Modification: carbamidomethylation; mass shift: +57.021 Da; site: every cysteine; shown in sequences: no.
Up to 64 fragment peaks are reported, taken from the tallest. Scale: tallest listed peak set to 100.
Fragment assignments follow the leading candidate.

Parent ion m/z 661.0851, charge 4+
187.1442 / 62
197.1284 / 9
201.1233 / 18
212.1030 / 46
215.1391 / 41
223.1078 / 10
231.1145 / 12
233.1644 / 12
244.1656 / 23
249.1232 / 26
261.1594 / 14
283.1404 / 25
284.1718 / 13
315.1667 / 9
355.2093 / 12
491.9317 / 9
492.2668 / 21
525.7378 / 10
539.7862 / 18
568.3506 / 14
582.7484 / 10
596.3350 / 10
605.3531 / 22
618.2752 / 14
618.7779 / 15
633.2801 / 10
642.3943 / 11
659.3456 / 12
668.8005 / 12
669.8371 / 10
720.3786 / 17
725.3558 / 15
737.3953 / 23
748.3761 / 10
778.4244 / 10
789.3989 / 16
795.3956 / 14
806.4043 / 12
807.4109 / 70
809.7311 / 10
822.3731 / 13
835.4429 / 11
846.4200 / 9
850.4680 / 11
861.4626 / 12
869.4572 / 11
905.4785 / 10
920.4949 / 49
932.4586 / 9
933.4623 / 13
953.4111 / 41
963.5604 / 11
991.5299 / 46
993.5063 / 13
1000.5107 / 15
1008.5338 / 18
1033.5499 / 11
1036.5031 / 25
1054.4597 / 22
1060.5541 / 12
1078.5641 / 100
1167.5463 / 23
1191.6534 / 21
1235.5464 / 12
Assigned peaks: [(284.1718, "y2 +HK"), (355.2093, "y3 +A"), (492.2668, "y4 +H"), (605.3531, "y5 +L"), (720.3786, "y6 +D"), (807.4109, "y7 +S"), (920.4949, "y8 +L"), (991.5299, "y9 +A"), (1078.5641, "y10 +S"), (539.7862, "y10^2"), (1191.6534, "y11 +L"), (737.3953, "y14^2 +PNA"), (491.9317, "y14^3"), (215.1391, "b2 +LT"), (1036.5031, "b10"), (1167.5463, "b11 +M"), (789.3989, "y7-18"), (1060.5541, "y10-18"), (197.1284, "b2-18"), (187.1442, "a2"), (201.1233, "LS internal"), (212.1030, "PN internal"), (283.1404, "PNA internal")]
Candidate sequences: {"LTNAVAHVDDMPNALSALSDLHAHK selected as M+1": "90%"}
Elemental formula: C113H182N34O37S
Monoisotopic mass: 2639.3126 Da
Matched intensity: 56%
Bond coverage: 13 of 24
From protein: Hemoglobin subunit alpha (HBA1, P69905)
Protein positions: 67-91
Precursor neutral mass: 2640.311 Da (M+1 peak)

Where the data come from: The material is from Homo sapiens. Experimental condition: material: lung tissue; clinical group: lung adenocarcinoma tumor; method: nanoLC-MS/MS, Q Exactive Plus, data-dependent, label-free. Precursor fragmentation: HCD.